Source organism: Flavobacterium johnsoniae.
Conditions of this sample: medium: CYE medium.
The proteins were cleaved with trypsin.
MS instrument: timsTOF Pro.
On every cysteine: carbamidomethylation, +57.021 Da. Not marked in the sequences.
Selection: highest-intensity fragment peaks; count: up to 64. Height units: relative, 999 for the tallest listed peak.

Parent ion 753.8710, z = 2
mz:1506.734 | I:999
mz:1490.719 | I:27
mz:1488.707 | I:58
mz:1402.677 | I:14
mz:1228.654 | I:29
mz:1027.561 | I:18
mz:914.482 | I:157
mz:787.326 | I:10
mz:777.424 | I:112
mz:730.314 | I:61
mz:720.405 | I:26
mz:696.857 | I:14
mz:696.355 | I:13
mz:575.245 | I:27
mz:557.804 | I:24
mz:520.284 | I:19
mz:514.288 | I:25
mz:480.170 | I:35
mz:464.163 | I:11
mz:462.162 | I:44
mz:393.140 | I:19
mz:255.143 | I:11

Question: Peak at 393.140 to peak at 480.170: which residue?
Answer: The interval measures 87.030 and matches serine (S), residue mass 87.032.

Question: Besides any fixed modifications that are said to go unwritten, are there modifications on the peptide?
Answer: No, there is none to report.

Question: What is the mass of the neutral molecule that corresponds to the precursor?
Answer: M = (m/z − 1.00728) × 2 = 1505.727 Da.

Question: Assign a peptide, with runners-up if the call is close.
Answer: DYNSIHGSIFTPR
Assignment confidence: 99%

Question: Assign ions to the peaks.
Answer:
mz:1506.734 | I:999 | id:precursor
mz:1490.719 | I:27 | id:none
mz:1488.707 | I:58 | id:none
mz:1402.677 | I:14 | id:none
mz:1228.654 | I:29 | id:y11
mz:1027.561 | I:18 | id:y9
mz:914.482 | I:157 | id:y8
mz:787.326 | I:10 | id:b7
mz:777.424 | I:112 | id:y7
mz:730.314 | I:61 | id:b6
mz:720.405 | I:26 | id:y6
mz:696.857 | I:14 | id:y12^2 isotope
mz:696.355 | I:13 | id:y12^2
mz:575.245 | I:27 | id:b5-18
mz:557.804 | I:24 | id:y10^2
mz:520.284 | I:19 | id:y4
mz:514.288 | I:25 | id:y9^2
mz:480.170 | I:35 | id:b4
mz:464.163 | I:11 | id:none
mz:462.162 | I:44 | id:b4-18
mz:393.140 | I:19 | id:b3
mz:255.143 | I:11 | id:y2-17

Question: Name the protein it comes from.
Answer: TonB-dependent receptor (BKM63_05710, A0A1J7CLE5), residues 455 to 467 (shared; other genes: 1).